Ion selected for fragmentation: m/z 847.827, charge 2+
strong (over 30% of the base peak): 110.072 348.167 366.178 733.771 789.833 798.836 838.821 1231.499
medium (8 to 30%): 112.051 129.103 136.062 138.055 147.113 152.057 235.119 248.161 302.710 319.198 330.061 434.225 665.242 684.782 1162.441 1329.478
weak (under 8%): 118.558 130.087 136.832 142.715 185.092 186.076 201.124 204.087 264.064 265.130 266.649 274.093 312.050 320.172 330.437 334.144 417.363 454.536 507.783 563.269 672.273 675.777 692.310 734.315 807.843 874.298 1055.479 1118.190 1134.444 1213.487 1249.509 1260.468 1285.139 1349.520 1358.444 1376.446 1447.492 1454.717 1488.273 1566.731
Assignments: 147.113 y1, 248.161 y2, 319.198 y3, 434.225 y4, 563.269 y5, 692.310 y6, 1329.478 y11, 665.242 y11++, 733.771 y12++, 366.178 b3, 874.298 b7, 1376.446 b11, 1447.492 b12, 129.103 y1-H2O, 130.087 y1-NH3, 1134.444 y10-H3PO4, 1231.499 y11-H3PO4, 684.782 y12-H3PO4++, 734.315 y13-H3PO4++, 348.167 b3-H2O, 1358.444 b11-H2O, 1349.520 b12-H3PO4, 201.124 a2, 798.836 prec-H3PO4++, 838.821 prec-H2O++, 235.119 int(HP), 110.072 imm. H
Interpretation: EVHPS[Phospho]DEEEEDATK [99%]
Modified residues: phosphorylation on S5
Molecular formula: C65H100N17O34P
Matched intensity: 69%
Protein match: Microtubule-associated protein 1A (MAP1A, P78559)
Observed mass: 1693.639 Da
Cleavage: one end was not made by the enzyme
Order not fixed by the main ion series: E1-V2, P4-E7

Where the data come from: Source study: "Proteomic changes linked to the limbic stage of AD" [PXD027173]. Species of origin: Homo sapiens. Recorded for this sample: material: brain tissue, hippocampal formation; clinical group: Alzheimer's disease (Braak stage III-IV); extract: Fe(III)-IMAC phosphopeptide enrichment. Proteolytic enzyme: trypsin. The instrument was Q Exactive HF, and the fragmentation method was HCD.